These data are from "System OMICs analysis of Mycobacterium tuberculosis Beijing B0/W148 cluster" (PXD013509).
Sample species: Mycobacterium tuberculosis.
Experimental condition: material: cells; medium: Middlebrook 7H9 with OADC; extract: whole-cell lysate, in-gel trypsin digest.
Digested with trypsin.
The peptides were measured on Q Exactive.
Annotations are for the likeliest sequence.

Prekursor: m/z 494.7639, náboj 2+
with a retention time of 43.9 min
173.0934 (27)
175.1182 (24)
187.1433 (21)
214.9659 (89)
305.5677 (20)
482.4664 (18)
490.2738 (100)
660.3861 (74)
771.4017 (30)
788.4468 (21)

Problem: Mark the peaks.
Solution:
| m/z | ion |
|---|---|
| 490.2738 | y4 |
| 660.3861 | y6 |
| 771.4017 | y7-17 |
| 173.0934 | a2 |
| 175.1182 | y1 |
| 788.4468 | y7 |

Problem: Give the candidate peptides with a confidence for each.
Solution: AEQGLPFAR
Estimated probability: 99%

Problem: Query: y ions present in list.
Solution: y1, y4, y6 and y7.

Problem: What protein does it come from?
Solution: Acyl-CoA dehydrogenase fadE24 (ERS027646_02332, A0A0T9DYC3), residues 406 to 414 (other genes whose proteins hold it: 4).

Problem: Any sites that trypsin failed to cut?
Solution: No, none.

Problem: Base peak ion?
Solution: m/z 490.2738 is due to y4, that is, the last 4 residues (PFAR), charge 1+.